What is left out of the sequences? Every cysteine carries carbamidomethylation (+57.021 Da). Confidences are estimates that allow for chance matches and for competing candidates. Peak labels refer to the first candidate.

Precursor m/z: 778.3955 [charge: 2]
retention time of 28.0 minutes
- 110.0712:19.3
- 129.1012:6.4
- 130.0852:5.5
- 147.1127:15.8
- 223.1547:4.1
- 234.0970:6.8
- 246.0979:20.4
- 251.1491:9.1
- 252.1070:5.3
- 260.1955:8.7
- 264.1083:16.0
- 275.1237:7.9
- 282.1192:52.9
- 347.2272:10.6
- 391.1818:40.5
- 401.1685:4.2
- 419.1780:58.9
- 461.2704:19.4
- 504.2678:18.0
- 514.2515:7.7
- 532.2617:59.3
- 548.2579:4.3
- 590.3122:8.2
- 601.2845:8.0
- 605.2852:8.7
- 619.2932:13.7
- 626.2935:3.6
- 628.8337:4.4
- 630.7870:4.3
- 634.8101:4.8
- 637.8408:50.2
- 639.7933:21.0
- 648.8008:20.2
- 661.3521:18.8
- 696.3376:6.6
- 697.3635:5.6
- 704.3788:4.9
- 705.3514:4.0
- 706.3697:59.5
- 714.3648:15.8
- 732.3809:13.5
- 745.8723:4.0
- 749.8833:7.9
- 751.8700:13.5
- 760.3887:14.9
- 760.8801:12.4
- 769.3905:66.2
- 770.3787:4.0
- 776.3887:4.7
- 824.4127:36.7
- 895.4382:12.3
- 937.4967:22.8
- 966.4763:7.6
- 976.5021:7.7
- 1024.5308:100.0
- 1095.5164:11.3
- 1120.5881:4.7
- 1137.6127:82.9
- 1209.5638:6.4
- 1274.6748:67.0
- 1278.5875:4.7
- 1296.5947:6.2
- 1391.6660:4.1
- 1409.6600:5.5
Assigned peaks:
147.1127	y1 +K
260.1955	y2 +L
347.2272	y3 +S
461.2704	y4 +N
590.3122	y5 +E
661.3521	y6 +A
824.4127	y7 +Y
937.4967	y8 +I
1024.5308	y9 +S
1137.6127	y10 +L
1274.6748	y11 +H
637.8408	y11++
706.3697	y12++ +H
749.8833	y13++ +S
282.1192	b3 +GSH
419.1780	b4 +H
532.2617	b5 +L
619.2932	b6 +S
732.3809	b7 +I
895.4382	b8 +Y
966.4763	b9 +A
1095.5164	b10 +E
548.2579	b10++
1209.5638	b11 +N
605.2852	b11++
1296.5947	b12 +S
648.8008	b12++
129.1012	y1-H2O
130.0852	y1-NH3
1120.5881	y10-NH3
628.8337	y11-H2O++
697.3635	y12-H2O++
264.1083	b3-H2O
401.1685	b4-H2O
514.2515	b5-H2O
601.2845	b6-H2O
714.3648	b7-H2O
1278.5875	b12-H2O
639.7933	b12-H2O++
1391.6660	b13-H2O
696.3376	b13-H2O++
391.1818	a4
504.2678	a5
704.3788	a7
769.3905	precursor-H2O++
223.1547	internal-HL-CO
251.1491	internal-HL
275.1237	internal-HH
110.0712	imm(H)
Leading candidate: GSHHLSIYAENSLK
Conf.: confident, 99%
Alternatives: none found
Modified residues: none; Formula: C68H106N20O22; Monoisotopic mass: 1554.7791 Da; Intensity explained: 90%

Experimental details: Sample details: run type: standard. Fragmented using HCD. These are synthetic peptides, not a digest.